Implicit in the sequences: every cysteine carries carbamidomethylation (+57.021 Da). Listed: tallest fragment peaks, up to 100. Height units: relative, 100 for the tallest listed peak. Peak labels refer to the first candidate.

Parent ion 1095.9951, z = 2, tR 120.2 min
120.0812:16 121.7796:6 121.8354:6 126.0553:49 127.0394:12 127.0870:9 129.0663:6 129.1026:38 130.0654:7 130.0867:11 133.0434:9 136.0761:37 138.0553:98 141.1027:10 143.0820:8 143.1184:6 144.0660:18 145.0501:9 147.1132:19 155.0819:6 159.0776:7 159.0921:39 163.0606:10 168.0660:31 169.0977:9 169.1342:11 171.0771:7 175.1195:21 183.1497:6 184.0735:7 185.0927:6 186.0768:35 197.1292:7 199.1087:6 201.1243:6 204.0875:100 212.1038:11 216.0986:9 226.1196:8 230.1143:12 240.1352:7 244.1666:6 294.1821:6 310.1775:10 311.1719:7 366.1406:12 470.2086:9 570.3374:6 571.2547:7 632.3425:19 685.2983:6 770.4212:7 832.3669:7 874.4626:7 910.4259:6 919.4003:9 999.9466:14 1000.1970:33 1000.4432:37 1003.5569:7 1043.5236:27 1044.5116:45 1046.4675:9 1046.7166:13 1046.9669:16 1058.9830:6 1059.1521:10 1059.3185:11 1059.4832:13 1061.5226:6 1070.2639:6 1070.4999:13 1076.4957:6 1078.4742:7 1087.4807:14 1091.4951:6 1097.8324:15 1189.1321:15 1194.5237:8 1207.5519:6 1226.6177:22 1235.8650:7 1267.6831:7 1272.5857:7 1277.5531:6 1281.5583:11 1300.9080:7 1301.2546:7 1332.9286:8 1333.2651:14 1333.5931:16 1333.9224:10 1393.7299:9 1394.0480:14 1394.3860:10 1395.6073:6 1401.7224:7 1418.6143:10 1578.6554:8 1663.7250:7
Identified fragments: y(1) 147.1132, y(2) 310.1775, y(3) 470.2086, y(4) 571.2547, y(5) 685.2983, y(6) 832.3669, y(7) 919.4003, y(9) 1194.5237, y(10) 1281.5583, y(11) 1418.6143, y(12) 1578.6554, b(2) 143.0820, b(3) 230.1143, b(9) 910.4259, b(12) 1272.5857, y(1)-H2O 129.1026, y(1)-NH3 130.0867, b(3)-H2O 212.1038, b(4)-H2O 311.1719, precursor-NH3++ 1087.4807, imm(F) 120.0812, imm(C(cam)) 133.0434, imm(Y) 136.0761
Matches:
1. AASVGNLCHSFQSFNTCYK - 0.99
Precursor mass error: +6.1 ppm
Share of listed intensity explained: 20%
Cleavages seen: 13 of 18
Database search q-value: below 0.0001
Taxon: Bombyx mori
Order not shown by the fragments: V4-L7, F11-Q12

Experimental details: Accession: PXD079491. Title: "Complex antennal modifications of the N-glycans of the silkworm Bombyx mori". The sample was obtained from Bombyx mori. Experimental condition: extract: HILIC glycopeptide enrichment, trypsin in-solution digest. Digestion of the proteins employed trypsin. MS instrument: Q Exactive HF | fragmentation: HCD.